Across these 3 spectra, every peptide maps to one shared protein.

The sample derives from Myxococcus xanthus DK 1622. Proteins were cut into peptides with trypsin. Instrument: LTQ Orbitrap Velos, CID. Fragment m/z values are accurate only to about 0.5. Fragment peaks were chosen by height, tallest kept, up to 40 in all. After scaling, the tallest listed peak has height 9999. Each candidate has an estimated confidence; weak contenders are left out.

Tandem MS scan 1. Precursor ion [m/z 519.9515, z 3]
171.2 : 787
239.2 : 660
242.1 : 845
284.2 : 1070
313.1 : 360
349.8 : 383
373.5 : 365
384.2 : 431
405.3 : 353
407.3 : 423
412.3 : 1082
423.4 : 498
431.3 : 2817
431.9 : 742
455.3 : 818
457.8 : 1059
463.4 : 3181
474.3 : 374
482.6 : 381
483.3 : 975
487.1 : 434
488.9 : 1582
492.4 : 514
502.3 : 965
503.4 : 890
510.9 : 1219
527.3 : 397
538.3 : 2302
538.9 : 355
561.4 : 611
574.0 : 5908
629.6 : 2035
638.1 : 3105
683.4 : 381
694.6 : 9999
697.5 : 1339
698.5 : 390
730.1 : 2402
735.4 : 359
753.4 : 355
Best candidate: VALQAVDYHSSLVR [99%]
Fragment matches:
171.2  b2
284.2  b3
412.3  b4
463.4  y12+++
474.3  y4
483.3  b5
488.9  y8++
538.3  y9++
561.4  y5
574.0  y10++
638.1  y11++
683.4  b13-H2O++
694.6  y12++
697.5  b7
730.1  y13++

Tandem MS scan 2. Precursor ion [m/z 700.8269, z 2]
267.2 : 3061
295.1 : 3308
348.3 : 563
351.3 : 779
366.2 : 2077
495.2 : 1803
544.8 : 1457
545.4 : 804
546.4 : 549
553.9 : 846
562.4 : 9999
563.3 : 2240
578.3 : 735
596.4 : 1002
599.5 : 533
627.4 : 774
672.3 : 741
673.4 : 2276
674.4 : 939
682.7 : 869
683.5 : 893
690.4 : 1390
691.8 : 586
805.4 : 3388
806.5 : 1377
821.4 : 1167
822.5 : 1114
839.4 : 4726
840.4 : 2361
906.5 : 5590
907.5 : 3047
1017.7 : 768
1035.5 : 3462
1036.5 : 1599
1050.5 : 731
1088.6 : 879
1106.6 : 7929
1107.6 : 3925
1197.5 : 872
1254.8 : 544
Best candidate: FFAETDQPNFGK [99%]
Fragment matches:
267.2  a2
295.1  b2
348.3  b3-H2O
351.3  y3
366.2  b3
495.2  b4
544.8  y10-H2O++
553.9  y10++
562.4  y5
563.3  y5 M+1
578.3  b5-H2O
596.4  b5
627.4  y11++
672.3  y6-H2O
673.4  y6-NH3
674.4  y6-NH3 M+1
690.4  y6
691.8  precursor-H2O++
805.4  y7
806.5  y7 M+1
821.4  b7-H2O
839.4  b7
840.4  b7 M+1
906.5  y8
907.5  y8 M+1
1017.7  y9-H2O
1035.5  y9
1036.5  y9 M+1
1050.5  b9
1106.6  y10
1107.6  y10 M+1
1197.5  b10

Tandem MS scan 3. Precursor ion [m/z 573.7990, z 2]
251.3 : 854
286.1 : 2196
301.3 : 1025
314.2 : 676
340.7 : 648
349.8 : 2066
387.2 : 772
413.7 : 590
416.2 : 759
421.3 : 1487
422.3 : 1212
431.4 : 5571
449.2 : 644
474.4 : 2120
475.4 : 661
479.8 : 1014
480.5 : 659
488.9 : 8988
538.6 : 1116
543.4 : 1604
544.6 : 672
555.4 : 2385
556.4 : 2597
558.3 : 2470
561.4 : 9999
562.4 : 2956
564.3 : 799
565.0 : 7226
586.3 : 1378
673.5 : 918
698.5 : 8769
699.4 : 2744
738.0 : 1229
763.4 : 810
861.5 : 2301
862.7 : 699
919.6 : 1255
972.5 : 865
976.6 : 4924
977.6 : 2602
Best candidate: AVDYHSSLVR [99%]
Fragment matches:
286.1  b3
340.7  y6-H2O++
349.8  y6++
421.3  a4
431.4  y7++
449.2  b4
474.4  y4
475.4  y4 M+1
479.8  y8-H2O++
488.9  y8++
538.6  y9++
543.4  y5-H2O
558.3  a5
561.4  y5
562.4  y5 M+1
565.0  precursor-H2O++
586.3  b5
673.5  b6
698.5  y6
699.4  y6 M+1
861.5  y7
862.7  y7 M+1
972.5  b9
976.6  y8
977.6  y8 M+1

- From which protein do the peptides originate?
  Porin (MXAN_5855, Q1D031).

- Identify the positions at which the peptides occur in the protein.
  FFAETDQPNFGK (99-110), VALQAVDYHSSLVR (153-166), AVDYHSSLVR (157-166).

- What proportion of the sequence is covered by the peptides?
  7%, that is 26 of 385 residues.